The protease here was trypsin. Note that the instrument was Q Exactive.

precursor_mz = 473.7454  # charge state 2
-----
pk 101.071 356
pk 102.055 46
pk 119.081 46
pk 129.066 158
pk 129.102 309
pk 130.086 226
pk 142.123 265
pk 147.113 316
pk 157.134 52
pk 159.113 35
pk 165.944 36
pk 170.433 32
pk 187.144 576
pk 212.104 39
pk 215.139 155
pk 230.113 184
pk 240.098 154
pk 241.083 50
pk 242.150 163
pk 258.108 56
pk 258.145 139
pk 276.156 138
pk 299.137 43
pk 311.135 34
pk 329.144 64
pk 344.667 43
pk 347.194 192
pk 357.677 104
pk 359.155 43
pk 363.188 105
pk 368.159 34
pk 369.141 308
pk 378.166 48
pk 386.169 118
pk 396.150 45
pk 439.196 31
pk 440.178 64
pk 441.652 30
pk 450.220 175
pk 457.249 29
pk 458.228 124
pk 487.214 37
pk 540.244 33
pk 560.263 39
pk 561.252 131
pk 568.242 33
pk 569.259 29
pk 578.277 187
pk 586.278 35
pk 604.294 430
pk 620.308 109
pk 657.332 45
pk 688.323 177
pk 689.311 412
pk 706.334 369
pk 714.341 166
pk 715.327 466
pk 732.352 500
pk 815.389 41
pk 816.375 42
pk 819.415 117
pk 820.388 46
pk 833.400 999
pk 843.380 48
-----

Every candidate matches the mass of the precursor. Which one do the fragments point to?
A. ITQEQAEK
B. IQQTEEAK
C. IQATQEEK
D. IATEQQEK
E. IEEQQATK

Answer: A (ITQEQAEK).

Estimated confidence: near certain
Labelled peaks:
147.113 → y1 +K
276.156 → y2 +E
347.194 → y3 +A
604.294 → y5 +EQ
732.352 → y6 +Q
833.400 → y7 +T
215.139 → b2 +IT
129.102 → y1-H2O
130.086 → y1-NH3
258.145 → y2-H2O
458.228 → y4-NH3
586.278 → y5-H2O
714.341 → y6-H2O
715.327 → y6-NH3
357.677 → y6-H2O(2+)
815.389 → y7-H2O
816.375 → y7-NH3
187.144 → a2
212.104 → int(TQ-H2O)
230.113 → int(TQ)
240.098 → int(QE-H2O)
258.108 → int(QE)
311.135 → int(EQA-H2O)
329.144 → int(EQA)
359.155 → int(TQE)
368.159 → int(QEQ-H2O)
386.169 → int(QEQ)
487.214 → int(TQEQ)
101.071 → imm. Q
102.055 → imm. E